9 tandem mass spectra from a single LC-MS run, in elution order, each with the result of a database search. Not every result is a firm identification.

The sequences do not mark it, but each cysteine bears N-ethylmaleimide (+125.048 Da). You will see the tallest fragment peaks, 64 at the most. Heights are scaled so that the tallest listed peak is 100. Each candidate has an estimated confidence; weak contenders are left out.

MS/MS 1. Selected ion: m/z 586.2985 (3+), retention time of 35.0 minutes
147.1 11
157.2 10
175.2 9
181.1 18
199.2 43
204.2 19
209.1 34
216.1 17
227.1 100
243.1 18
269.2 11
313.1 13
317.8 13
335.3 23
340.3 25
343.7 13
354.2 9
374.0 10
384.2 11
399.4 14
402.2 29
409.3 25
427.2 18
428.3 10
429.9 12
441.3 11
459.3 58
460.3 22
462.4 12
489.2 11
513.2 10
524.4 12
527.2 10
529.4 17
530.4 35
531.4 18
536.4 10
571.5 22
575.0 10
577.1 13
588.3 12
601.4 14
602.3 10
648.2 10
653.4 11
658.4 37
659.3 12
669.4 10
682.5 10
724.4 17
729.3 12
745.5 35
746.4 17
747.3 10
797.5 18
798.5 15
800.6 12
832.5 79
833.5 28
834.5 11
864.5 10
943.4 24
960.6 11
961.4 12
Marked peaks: b2 227.1, y10 832.5, y5 459.3, a2 199.2, y8 658.4, y6 530.4, y9 745.5, b2-H2O 209.1, y4 402.2, y10 13C 833.5, b4-H2O 409.3, b3 340.3, y5 13C 460.3, y2 204.2, b4 427.2, b7 797.5, y9 13C 746.4, y7 601.4, y8 13C 659.3, y1 147.1, y11 960.6, y5-H2O 441.3, b6 669.4
First choice: [+42.0106]-LALSQNQQSSGAAGPTGK
Confidence: 0.80

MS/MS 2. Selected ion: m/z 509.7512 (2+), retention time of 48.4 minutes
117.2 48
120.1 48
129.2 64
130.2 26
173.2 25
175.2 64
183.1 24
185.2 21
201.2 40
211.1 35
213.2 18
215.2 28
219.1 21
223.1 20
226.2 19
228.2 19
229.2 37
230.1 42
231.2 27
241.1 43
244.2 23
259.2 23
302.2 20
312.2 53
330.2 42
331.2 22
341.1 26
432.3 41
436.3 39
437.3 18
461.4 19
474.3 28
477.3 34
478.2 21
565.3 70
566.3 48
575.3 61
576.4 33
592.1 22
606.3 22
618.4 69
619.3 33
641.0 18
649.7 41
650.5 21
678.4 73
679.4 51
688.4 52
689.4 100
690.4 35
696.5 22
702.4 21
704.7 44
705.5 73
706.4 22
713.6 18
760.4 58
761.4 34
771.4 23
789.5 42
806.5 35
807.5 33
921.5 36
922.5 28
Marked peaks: y6 689.4, y5 618.4, y1 175.2, y7 760.4, b3-H2O 312.2, b6 688.4, b2-H2O 241.1, b3 330.2, y4 432.3, y6 13C 690.4, y7 13C 761.4, y5 13C 619.3, y2-NH3 215.2, b2 259.2, y3 331.2, a3 302.2
First choice: [+42.0106]-DTAAWTVGR
Confidence: 0.80

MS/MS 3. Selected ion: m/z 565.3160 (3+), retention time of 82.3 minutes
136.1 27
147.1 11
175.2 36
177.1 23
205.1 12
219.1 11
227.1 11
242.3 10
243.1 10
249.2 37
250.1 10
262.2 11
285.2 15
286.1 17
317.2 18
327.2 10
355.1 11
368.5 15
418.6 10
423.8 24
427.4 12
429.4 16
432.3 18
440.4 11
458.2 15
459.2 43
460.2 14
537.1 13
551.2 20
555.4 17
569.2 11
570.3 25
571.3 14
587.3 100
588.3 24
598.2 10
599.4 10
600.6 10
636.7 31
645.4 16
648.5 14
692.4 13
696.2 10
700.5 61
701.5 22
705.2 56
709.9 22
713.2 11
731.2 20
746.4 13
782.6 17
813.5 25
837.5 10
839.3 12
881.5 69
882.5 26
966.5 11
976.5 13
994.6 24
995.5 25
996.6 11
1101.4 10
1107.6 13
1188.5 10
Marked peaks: y5 587.3, b7 881.5, y6 700.5, y12++ 705.2, y4 459.2, y1 175.2, b7 13C 882.5, y7 813.5, y10++ or y5-NH3 570.3, y5 13C 588.3, b8 994.6, y6 13C 701.5, b2 286.1, b4 555.4, y4 13C 460.2, y11++ 648.5, b9 1107.6, b8-H2O 976.5
First choice: [+42.0106]-DQLRPTQLLQNVAR
Confidence: 0.80

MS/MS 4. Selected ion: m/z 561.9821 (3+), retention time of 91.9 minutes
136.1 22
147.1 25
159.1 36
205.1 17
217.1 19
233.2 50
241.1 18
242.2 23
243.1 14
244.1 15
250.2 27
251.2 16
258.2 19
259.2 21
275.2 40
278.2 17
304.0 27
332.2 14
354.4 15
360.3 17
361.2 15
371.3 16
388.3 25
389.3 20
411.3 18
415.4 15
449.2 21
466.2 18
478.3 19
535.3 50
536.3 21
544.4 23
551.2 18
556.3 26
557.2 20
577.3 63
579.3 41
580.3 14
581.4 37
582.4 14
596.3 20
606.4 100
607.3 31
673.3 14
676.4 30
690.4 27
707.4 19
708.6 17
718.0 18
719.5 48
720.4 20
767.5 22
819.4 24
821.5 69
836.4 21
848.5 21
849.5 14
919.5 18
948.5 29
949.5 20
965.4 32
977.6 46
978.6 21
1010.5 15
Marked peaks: none
First choice: unassigned

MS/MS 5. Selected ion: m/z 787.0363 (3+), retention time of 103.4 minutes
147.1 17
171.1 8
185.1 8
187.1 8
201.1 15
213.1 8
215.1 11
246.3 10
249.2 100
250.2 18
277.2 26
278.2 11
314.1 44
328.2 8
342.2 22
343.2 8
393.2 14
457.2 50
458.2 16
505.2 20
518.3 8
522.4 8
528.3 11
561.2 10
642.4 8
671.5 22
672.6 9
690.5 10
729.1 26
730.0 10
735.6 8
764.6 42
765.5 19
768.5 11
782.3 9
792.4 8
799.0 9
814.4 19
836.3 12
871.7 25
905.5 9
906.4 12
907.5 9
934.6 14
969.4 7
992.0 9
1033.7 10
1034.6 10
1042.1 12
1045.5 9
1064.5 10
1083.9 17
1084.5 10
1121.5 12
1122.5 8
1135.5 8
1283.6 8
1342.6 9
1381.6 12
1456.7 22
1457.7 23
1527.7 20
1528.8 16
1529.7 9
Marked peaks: a2 249.2, y13++ 764.6, y12++ 729.1, b2 277.2, y15++ 871.7, y12 13C 1457.7, y11++ 671.5, y12 1456.7, y13 1527.7, b3 505.2, y1 147.1, y13 13C 1528.8, y3 393.2, y17++ 1042.1, y9 1121.5, y6 768.5, y8 1034.6, y2 246.3, y9++ 561.2, y7 905.5, y9 13C 1122.5, y4 522.4
First choice: YICLDVAN[+0.9840]GYSEHFVEFVK
Confidence: 0.85
Bonds covered: 14 of 18

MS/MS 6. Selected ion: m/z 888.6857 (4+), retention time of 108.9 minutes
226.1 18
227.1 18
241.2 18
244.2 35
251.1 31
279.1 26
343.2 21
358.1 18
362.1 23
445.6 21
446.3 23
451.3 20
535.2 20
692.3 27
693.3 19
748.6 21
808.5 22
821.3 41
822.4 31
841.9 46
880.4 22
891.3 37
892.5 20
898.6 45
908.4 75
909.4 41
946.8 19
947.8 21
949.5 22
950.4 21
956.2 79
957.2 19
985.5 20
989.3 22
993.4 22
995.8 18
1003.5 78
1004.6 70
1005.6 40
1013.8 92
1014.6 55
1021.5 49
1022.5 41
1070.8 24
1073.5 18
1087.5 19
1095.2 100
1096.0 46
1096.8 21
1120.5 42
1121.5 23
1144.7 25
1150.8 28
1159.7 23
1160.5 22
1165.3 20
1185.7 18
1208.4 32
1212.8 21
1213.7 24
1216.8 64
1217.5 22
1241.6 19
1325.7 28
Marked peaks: none
First choice: no peptide assigned

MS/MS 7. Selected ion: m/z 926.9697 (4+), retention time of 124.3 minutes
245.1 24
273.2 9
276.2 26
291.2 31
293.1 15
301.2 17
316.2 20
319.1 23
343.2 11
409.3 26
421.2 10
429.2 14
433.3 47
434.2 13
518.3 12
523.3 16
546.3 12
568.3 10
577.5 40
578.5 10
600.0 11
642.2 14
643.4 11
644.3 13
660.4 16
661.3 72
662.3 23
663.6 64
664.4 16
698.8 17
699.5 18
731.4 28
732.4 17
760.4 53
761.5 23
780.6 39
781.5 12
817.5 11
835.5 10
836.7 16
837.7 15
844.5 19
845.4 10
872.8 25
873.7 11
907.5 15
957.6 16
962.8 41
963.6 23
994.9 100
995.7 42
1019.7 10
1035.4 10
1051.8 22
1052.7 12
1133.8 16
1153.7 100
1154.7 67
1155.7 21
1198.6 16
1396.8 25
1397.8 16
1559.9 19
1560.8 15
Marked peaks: y10 1153.7, y18++ 994.9, b5 661.3, y10 13C 1154.7, y18+++ 663.6, b6 760.4, b3 433.3, y10++ 577.5, y14++ 780.6, a2 291.2, y6 731.4, y3 409.3, y13 1396.8, y16++ 872.8, b5 13C 662.3, b2 319.1, b6 13C 761.5, y19++ 1051.8, y14 1559.9, y7 844.5, y6 13C 732.4, b2-H2O 301.2, b9 1198.6, y22+++ or y15++ 836.7, y13 13C 1397.8, y5 660.4, y4 523.3, y8 957.6, b7 907.5, y14 13C 1560.8, b3 13C 434.2, b5-NH3 644.3, b8++ or a4 518.3, b4 546.3, y7 13C 845.4, b8 1035.4
First choice: [+42.0106]-LYNLDVFQYELYNPM[+15.9949]ALYGSVPVLLAHNPHR
Confidence: 0.85
Bonds covered: 20 of 30

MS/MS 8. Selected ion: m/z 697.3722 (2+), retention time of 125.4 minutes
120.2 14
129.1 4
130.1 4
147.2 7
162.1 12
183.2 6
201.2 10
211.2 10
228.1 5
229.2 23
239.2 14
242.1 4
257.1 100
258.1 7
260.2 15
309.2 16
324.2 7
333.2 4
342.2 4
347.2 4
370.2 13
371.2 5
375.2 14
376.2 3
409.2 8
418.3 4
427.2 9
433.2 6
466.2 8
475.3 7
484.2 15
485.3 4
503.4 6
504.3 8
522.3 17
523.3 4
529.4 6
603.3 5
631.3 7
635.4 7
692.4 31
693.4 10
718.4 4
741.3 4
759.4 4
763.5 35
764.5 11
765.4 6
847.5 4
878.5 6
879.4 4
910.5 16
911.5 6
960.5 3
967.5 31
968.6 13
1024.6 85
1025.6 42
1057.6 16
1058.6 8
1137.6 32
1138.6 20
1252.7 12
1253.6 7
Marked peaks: b2 257.1, y10 1024.6, y10 13C 1025.6, y7 763.5, y11 1137.6, y6 692.4, y9 967.5, a2 229.2, y11 13C 1138.6, y4 522.3, y8 910.5, y2 260.2, b5 484.2, y3 375.2, b2-H2O 239.2, Imm-F 120.2, y9 13C 968.6, b3 370.2, y12 1252.7, y7 13C 764.5, y6 13C 693.4, b4 427.2, b5-H2O 466.2, b4-H2O 409.2, y4-H2O 504.3, y12 13C 1253.6, b6 631.3, y5 635.4, y1 147.2, y9-H2O++ 475.3, y8 13C 911.5, a6 603.3, b3 13C 371.2, b5 13C 485.3, y1-H2O 129.1, b8-H2O 741.3, y2-H2O 242.1, y4 13C 523.3, a3 342.2, b8 759.4, y3 13C 376.2
First choice: [+42.0106]-VDLGGFAGLFDLK
Confidence: 0.85
Bonds covered: 12 of 12

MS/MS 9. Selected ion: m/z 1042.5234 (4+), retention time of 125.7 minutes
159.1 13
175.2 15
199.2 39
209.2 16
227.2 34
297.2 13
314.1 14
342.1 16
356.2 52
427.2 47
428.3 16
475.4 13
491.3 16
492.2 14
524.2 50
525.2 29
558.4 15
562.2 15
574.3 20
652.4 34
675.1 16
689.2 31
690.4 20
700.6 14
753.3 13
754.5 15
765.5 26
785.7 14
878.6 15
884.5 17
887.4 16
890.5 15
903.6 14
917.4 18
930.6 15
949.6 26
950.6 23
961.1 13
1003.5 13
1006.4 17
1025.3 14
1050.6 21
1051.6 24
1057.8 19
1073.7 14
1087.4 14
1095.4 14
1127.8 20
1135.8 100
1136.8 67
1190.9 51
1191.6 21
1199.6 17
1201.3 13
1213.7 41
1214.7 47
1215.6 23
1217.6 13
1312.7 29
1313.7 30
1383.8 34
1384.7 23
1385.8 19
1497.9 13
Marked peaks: none
First choice: unassigned

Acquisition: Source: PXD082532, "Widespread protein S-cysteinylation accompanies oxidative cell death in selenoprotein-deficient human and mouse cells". Species listed for the study: Homo sapiens and Mus musculus. Sample conditions: extract: in-gel tryptic digest. The digest was prepared with trypsin. Spectra from Orbitrap Fusion Lumos, fragmentation method HCD. The fragment scans are low resolution (about ±0.5 m/z).